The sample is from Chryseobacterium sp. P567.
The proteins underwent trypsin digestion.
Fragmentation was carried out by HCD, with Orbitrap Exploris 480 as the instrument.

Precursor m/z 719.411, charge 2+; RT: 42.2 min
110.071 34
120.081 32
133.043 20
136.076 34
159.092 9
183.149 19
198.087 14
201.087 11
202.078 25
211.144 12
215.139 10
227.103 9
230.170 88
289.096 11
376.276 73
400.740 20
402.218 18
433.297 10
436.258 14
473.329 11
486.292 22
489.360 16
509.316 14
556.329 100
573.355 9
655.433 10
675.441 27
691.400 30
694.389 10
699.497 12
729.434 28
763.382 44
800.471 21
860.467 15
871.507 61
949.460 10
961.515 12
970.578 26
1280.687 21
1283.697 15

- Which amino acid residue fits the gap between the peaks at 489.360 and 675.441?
  The gap equals 186.081 and corresponds to tryptophan (W), which has a residue mass of 186.079.

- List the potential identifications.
  [+229.1629]-GDVFDWLK[+229.1629] [very high]

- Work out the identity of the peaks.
  120.081 Imm-F
159.092 Imm-W
230.170 intact tag
376.276 y1+
402.218 b2+
489.360 y2+
675.441 y3+
763.382 b5+
949.460 b6+

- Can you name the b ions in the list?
  b2, b5 and b6.

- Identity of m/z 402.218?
  At m/z 402.218 the ion is b2+, which denotes the first 2 residues (GD), charge 1+.

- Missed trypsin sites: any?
  The peptide contains none.